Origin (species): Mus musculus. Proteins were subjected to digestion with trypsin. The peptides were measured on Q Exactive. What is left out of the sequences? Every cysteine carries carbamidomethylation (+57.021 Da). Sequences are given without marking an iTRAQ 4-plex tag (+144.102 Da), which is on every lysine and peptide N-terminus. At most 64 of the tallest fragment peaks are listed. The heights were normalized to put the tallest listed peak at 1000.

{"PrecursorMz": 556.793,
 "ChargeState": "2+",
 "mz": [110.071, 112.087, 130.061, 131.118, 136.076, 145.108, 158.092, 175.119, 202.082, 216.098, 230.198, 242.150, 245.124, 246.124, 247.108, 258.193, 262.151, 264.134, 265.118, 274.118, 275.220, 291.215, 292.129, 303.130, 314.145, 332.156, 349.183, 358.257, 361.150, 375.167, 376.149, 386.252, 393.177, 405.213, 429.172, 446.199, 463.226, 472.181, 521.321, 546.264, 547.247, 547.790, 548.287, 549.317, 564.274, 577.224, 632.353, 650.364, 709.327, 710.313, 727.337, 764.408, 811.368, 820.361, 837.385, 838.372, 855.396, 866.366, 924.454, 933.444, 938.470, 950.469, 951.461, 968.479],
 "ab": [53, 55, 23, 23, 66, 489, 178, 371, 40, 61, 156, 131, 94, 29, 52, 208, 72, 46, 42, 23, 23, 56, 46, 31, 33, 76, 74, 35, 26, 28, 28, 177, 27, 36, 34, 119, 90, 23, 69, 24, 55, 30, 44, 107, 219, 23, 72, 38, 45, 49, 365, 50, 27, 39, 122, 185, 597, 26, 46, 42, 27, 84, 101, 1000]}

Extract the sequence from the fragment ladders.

The 2+ precursor at m/z 556.793 corresponds to a neutral mass of 1111.571 Da.

Reading the y ions from the C-terminus, with water plus a proton (19.018) as the start:
y1 175.119: +156.101 = R
y2 262.151: +87.032 = S
y3 349.183: +87.032 = S
y4 463.226: +114.043 = N
y5 564.274: +101.048 = T
y6 727.337: +163.063 = Y
y7 855.396: +128.059 = Q
The last y ion falls 257.18 short of MH+, which corresponds to L/I with the terminal +144.10

For the b series, read from the N-terminus and start from a proton (1.007):
b1 258.193: +257.186 = L/I with the terminal +144.10
b2 386.252: +128.059 = Q
b3 549.317: +163.065 = Y
b4 650.364: +101.047 = T
b5 764.408: +114.044 = N
b7 938.470: +174.062 = maybe S + S
Delta mass, final b ion to full peptide (MH+ minus water): 156.10 = R

The spectrum is assigned to LQYTNSSR, calculated mass 1111.574 Da. Telling L from I takes more than these masses.

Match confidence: 99%
Peak annotations:
| m/z | ion |
|---|---|
| 855.396 | y7 |
| 145.108 | whole tag |
| 175.119 | y1 |
| 727.337 | y6 |
| 564.274 | y5 |
| 258.193 | b1 |
| 838.372 | y7-NH3 |
| 158.092 | y1-NH3 |
| 386.252 | b2 |
| 230.198 | a1 |
| 837.385 | y7-H2O |
| 446.199 | y4-NH3 |
| 549.317 | b3 |
| 245.124 | y2-NH3 |
| 463.226 | y4 |
| 332.156 | y3-NH3 |
| 349.183 | y3 |
| 632.353 | b4-H2O |
| 262.151 | y2 |
| 521.321 | a3 |
| 136.076 | imm(Y) |
| 216.098 | int TN |
| 112.087 | imm(R-NH3) |
| 547.247 | y5-NH3 |
| 247.108 | int YT-H2O |
| 764.408 | b5 |
| 710.313 | y6-NH3 |
| 264.134 | int QY-CO |
| 292.129 | int QY |
| 709.327 | y6-H2O |
| 548.287 | prec-NH3++ |
| 265.118 | int YT |
| 202.082 | int NS |
| 650.364 | b4 |
| 358.257 | a2 |
| 303.130 | int TNS |
| 547.790 | prec-H2O++ |
| 375.167 | int QYT-H2O |
| 938.470 | b7 |
| 393.177 | int QYT |
| 546.264 | y5-H2O |